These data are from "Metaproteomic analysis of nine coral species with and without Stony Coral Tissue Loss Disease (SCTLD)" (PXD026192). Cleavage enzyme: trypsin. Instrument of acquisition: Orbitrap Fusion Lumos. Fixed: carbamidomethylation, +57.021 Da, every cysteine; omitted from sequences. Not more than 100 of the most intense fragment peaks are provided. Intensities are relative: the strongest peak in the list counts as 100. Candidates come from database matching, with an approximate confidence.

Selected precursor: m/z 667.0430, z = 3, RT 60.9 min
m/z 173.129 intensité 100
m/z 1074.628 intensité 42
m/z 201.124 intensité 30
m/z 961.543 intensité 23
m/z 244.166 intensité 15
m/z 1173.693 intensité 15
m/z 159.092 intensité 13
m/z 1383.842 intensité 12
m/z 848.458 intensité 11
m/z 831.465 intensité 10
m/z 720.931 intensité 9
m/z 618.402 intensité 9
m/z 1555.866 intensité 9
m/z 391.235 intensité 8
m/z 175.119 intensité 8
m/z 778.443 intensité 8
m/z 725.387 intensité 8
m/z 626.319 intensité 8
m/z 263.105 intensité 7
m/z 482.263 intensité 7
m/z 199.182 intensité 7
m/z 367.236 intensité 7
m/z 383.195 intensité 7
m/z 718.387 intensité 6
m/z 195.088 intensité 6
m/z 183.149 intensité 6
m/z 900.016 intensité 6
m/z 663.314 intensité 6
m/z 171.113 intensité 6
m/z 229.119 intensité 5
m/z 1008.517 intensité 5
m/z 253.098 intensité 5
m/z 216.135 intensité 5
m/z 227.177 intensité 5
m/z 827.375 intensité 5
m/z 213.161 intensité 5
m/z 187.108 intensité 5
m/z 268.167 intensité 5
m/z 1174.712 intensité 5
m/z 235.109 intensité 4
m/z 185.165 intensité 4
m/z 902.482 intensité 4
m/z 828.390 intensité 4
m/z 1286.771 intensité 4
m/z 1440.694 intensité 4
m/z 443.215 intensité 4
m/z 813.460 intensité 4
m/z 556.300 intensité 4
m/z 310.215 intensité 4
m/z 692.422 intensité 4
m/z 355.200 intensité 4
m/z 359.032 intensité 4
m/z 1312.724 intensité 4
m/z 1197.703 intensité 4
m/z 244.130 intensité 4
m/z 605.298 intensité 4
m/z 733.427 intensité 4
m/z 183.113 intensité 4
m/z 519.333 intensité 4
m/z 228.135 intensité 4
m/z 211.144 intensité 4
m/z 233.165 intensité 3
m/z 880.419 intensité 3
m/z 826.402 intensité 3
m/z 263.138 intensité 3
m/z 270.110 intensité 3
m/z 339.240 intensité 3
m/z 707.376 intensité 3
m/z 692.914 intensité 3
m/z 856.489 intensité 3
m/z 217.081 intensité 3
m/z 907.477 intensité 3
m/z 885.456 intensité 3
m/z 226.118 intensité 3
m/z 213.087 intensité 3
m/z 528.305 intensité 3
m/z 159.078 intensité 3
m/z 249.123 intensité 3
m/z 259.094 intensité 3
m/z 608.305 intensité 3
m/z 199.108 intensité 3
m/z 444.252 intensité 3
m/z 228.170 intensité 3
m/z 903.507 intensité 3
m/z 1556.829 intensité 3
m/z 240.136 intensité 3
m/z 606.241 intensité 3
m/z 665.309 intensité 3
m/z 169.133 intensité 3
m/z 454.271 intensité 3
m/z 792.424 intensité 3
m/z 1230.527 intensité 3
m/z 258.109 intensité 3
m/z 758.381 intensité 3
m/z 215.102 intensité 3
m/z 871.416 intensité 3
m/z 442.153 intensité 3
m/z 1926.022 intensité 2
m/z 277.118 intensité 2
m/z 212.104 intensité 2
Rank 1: TVSGVN(+0.98)GPLVILDDVKFPK
Chance of being right: 0.99
Elemental formula: C92H151N21O28; Monoisotopic mass: 1998.1037 Da; Error: +1.7 ppm; Share of listed intensity explained: 61%; Order taken from the database: T1-V2, G4-V5, P18-K19
Fragment matches: a2 = 173.13, b2-H2O = 183.11, internal PL-CO = 183.15, internal LV-CO = 185.17, internal VS = 187.11, internal IL-CO = 199.18, b2 = 201.12, internal PL = 211.14, internal LV = 213.16, internal VN(+0.98) = 215.10, internal VSG-H2O = 226.12, internal IL = 227.18, internal VK = 228.17, internal LD = 229.12, internal VSG = 244.13, y2 = 244.17, internal GPL = 268.17, internal N(+0.98)GP = 270.11, internal PLV = 310.22, internal GPLV = 367.24, internal N(+0.98)GPL = 383.20, y3 = 391.24, internal LDDV = 443.22, b5 = 444.25, y4 = 519.33, y5 = 618.40, y12 2+ = 692.42, y13 2+ = 720.93, y6 = 733.43, y14 2+ = 778.44, y7 = 848.46, y16 2+ = 856.49, y17 2+ = 900.02, y8 = 961.54, y9 = 1074.63, y10 = 1173.69, y11 = 1286.77, y12 = 1383.84, y14 = 1555.87